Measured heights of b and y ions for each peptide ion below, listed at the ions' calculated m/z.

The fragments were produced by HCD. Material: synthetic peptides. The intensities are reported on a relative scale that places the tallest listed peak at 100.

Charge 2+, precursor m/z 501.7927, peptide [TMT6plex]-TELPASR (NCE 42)
175.119	100 = y1
262.151	10 = y2
331.218	14 = b1
333.188	7 = y3
430.241	38 = y4
460.260	93 = b2
543.325	45 = y5
573.345	97 = b3
670.397	15 = b4
672.367	14 = y6
741.434	26 = b5
828.466	13 = b6

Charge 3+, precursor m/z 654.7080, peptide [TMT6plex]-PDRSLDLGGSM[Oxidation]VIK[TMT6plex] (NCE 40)
299.679	10 = b3++
343.195	6 = b4++
376.276	80 = y1
399.737	5 = b5++
442.250	21 = b2
457.251	100 = b6++
489.360	65 = y2
513.793	6 = b7++
542.303	9 = b8++
570.814	12 = b9++
588.428	30 = y3
614.330	31 = b10++
639.370	2 = y10++
685.383	1 = b4
687.848	8 = b11++
735.464	2 = y4
913.494	24 = b6
1026.578	4 = b7
1083.600	4 = b8
1140.621	5 = b9
1227.653	6 = b10

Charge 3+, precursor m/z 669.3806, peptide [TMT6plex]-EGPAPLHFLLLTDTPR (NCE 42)
175.119	17 = y1
272.172	17 = y2
359.213	17 = b1
373.219	46 = y3
416.234	26 = b2
466.264	44 = b7++
488.246	4 = y4
513.287	6 = b3
539.798	15 = b8++
584.324	100 = b4
589.294	10 = y5
596.340	4 = b9++
606.840	1 = y10++
652.882	1 = b10++
681.377	13 = b5
702.378	15 = y6
794.461	76 = b6
815.462	19 = y7
817.461	2 = b13++
928.546	20 = y8
931.520	2 = b7
1075.615	16 = y9
1212.674	3 = y10

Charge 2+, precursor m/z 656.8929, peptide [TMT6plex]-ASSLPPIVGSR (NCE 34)
175.119	32 = y1
262.151	4 = y2
301.207	64 = b1
319.172	7 = y3
363.219	3 = y7++
388.239	15 = b2
418.241	5 = y4
475.271	49 = b3
588.355	100 = b4
628.378	14 = y6
685.408	17 = b5
725.430	70 = y7
838.515	8 = y8
895.545	19 = b7
925.547	9 = y9
994.613	7 = b8
1012.579	30 = y10
1138.667	6 = b10

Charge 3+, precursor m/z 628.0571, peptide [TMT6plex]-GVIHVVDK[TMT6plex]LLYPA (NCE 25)
187.108	65 = y2
318.705	22 = b4++
350.171	27 = y3
368.239	13 = b5++
417.774	9 = b6++
475.287	5 = b7++
653.916	7 = b8++
710.458	11 = b9++
767.000	69 = b10++
834.540	7 = b6
848.532	100 = b11++
1147.692	5 = y8